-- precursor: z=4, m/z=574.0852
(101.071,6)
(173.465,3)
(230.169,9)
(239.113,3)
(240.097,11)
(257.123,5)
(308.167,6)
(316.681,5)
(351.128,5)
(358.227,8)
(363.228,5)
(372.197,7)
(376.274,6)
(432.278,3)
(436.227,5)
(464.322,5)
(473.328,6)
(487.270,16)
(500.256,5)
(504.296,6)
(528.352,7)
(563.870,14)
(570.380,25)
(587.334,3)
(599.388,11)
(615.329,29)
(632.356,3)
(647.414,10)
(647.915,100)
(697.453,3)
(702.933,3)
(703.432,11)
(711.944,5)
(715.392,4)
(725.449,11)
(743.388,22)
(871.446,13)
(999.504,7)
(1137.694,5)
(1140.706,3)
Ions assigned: 376.274 y1 +K(+229.16), 473.328 y2 +P, 570.380 y3 +P, 464.322 y4²⁺ +K(+229.16), 528.352 y5²⁺ +Q, 563.870 y6²⁺ +A, 599.388 y7²⁺ +A, 647.915 y8²⁺ +P, 432.278 y8³⁺, 711.944 y9²⁺ +Q, 358.227 b1 +(+229.16)-Q, 487.270 b2 +E, 615.329 b3 +Q, 743.388 b4 +Q, 871.446 b5 +Q, 999.504 b6 +Q, 703.432 y9-NH3²⁺, 587.334 a3, 715.392 a4, 257.123 int(QQ), 725.449 int(PAAQK(+229.16)), 101.071 imm Q, 230.169 intact tag
Possible peptides: {"(+229.16)-QEQQQQPAAQK(+229.16)PPK(+229.16)": "high"}
Elemental formula: C92[13C]12H172N25[15N]3O29 | Calculated mass: 2292.3159 Da | Mass error: -1.8 ppm | Backbone bonds with an ion: 13 of 13 | From protein: tRNA ligase (CTHT_0034810, G0S6G2) | Residues: 640-653 | Neutral mass: 2292.312 Da

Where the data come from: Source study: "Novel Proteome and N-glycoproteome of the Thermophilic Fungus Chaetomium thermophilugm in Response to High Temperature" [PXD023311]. Organism of origin: Thermochaetoides thermophila. Recorded for this sample: strain: CGMCC 3.17990; material: mycelium; medium: CCM medium; time: 3 days growth; temperature: 30, 50 and 55 °C mixed in one TMT set; fraction: 5. The proteins underwent trypsin digestion. The instrument in this experiment was Q Exactive Plus; ions were fragmented by HCD.